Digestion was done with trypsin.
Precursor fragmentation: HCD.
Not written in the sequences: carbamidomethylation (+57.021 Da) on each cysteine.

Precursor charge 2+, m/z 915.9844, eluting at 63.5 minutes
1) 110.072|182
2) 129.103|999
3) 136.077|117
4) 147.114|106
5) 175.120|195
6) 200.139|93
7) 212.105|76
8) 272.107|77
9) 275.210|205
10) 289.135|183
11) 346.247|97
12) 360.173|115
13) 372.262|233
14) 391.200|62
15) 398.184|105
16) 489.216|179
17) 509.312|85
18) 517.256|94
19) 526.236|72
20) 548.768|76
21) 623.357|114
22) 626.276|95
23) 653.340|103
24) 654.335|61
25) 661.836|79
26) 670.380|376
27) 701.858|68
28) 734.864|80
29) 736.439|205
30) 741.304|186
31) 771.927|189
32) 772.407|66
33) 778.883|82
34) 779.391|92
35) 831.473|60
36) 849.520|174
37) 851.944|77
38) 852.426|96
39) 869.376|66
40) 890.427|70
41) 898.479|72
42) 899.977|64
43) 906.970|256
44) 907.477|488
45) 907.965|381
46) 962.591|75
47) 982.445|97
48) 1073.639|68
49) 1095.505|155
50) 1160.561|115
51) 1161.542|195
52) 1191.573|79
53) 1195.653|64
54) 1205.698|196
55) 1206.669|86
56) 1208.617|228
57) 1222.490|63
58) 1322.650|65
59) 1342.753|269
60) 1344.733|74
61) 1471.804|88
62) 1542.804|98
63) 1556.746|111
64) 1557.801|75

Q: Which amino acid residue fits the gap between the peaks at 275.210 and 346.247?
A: For a gap of 71.037, the match is alanine (A), with residue mass 71.037.

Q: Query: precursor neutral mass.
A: 1829.954 Da = 2 × (m/z − 1.00728).

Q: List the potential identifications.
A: CKAEHDQLLLNYAKK, probability 0.99

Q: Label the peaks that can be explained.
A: 110.072 -> imm(H); 129.103 -> y1-H2O; 136.077 -> imm(Y); 147.114 -> y1; 200.139 -> int KA; 272.107 -> b2-NH3; 275.210 -> y2; 289.135 -> b2; 346.247 -> y3; 360.173 -> b3; 391.200 -> int LNY; 489.216 -> b4; 509.312 -> y4; 623.357 -> y5; 626.276 -> b5; 661.836 -> b11++; 734.864 -> b12-NH3++; 736.439 -> y6; 741.304 -> b6; 771.927 -> y13++; 778.883 -> b13++; 779.391 -> b13++ M+1; 849.520 -> y7; 869.376 -> b7; 906.970 -> precursor-H2O++; 907.477 -> precursor-NH3++; 982.445 -> b8; 1073.639 -> y9-NH3; 1205.698 -> y10; 1208.617 -> b10; 1322.650 -> b11; 1342.753 -> y11; 1471.804 -> y12; 1556.746 -> b13

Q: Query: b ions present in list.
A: b2, b3, b4, b5, b6, b7, b8, b10, b11 and b13.

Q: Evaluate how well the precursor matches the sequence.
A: Since the calculated m/z is 915.9802, the error works out to +4.6 ppm.

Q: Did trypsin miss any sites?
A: It contains 2, located after K2 and K14.